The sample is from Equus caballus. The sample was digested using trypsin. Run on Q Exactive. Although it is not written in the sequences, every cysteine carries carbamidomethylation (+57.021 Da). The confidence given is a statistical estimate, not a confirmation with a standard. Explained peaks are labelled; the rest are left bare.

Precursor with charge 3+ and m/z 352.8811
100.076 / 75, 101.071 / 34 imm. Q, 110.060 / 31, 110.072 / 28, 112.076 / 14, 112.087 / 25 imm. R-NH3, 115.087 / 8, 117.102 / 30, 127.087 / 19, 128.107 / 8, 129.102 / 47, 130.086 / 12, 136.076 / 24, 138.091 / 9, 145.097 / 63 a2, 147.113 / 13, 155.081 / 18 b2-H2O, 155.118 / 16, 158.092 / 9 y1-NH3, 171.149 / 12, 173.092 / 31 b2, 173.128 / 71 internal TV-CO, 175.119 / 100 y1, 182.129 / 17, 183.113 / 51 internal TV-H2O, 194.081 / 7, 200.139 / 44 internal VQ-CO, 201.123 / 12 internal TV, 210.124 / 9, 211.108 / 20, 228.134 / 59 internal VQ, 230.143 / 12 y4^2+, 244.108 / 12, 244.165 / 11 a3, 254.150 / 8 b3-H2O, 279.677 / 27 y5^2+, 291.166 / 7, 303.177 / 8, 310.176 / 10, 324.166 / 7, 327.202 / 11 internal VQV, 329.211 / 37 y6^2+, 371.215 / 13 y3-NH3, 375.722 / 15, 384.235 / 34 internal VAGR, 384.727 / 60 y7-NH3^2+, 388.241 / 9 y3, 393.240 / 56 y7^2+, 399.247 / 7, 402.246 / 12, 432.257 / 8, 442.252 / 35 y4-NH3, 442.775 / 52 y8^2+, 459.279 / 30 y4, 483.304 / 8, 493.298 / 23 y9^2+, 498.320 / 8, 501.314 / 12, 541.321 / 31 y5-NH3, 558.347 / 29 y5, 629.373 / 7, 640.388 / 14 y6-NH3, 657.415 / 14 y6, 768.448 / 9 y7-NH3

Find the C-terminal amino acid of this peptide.
R (arginine).

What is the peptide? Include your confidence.
ATVQVVAGRR (0.99)

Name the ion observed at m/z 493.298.
m/z 493.298 is labelled y9^2+, which refers to the last 9 residues (TVQVVAGRR), charge 2+.

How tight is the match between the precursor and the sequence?
The theoretical value, m/z 352.8806, yields a relative error of +1.4 ppm.

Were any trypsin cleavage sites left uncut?
missed=1; after R9.

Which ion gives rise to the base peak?
That peak, m/z 175.119, is y1: the last residue (R), charge 1+.